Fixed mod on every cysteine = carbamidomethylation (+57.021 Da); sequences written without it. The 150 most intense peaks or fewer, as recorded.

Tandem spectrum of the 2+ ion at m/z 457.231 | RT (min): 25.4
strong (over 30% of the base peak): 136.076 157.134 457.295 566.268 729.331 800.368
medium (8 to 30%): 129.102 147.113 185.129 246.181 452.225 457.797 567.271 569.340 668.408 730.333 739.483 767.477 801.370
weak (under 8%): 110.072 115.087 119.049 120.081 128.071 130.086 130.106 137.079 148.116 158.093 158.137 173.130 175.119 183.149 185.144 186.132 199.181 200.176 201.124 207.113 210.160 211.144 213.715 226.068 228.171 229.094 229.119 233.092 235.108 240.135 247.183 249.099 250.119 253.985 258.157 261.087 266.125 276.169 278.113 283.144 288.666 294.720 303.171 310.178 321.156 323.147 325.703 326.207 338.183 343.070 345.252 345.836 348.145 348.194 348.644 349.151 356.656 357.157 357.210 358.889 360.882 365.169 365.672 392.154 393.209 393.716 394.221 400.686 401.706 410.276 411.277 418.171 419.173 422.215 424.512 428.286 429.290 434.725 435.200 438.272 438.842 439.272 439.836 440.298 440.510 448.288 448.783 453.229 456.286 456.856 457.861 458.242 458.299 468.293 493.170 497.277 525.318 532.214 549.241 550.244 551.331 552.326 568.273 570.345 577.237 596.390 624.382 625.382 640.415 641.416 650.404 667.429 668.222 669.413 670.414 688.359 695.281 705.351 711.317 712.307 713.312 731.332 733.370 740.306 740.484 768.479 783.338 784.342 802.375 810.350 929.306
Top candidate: LAYNNYR
Reliability: 0.99
PTMs: none; Chemical formula: C41H60N12O12; Calculated mass: 912.4454 Da; Matched intensity: 59%; Cleavages seen: 6 of 6; Organism: Homo sapiens; Neutral mass: 912.447 Da; Residues the ladder does not order: none
Interpreted peaks: 175.119: y1, 338.183: y2, 452.225: y3, 566.268: y4, 729.331: y5, 365.169: y5++, 800.368: y6, 400.686: y6++, 185.129: b2, 348.194: b3, 158.093: y1-NH3, 321.156: y2-NH3, 435.200: y3-NH3, 549.241: y4-NH3, 712.307: y5-NH3, 356.656: y5-NH3++, 783.338: y6-NH3, 157.134: a2, 207.113: int. AY-CO, 229.094: int. NN, 235.108: int. AY, 250.119: int. YN-CO, 278.113: int. YN, 349.151: int. AYN, 392.154: int. YNN, 136.076: imm. Y, 137.079: imm. Y isotope, 158.137: a2 isotope, 186.132: b2 isotope, 357.157: y5-NH3++ isotope, 365.672: y5++ isotope, 453.229: y3 isotope, 550.244: y4-NH3 isotope, 567.271: y4 isotope, 568.273: y4 2nd isotope, 713.312: y5-NH3 isotope, 730.333: y5 isotope, 731.332: y5 2nd isotope, 784.342: y6-NH3 isotope, 801.370: y6 isotope, 802.375: y6 2nd isotope

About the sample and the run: Species of origin: Homo sapiens. The method of fragmentation was HCD.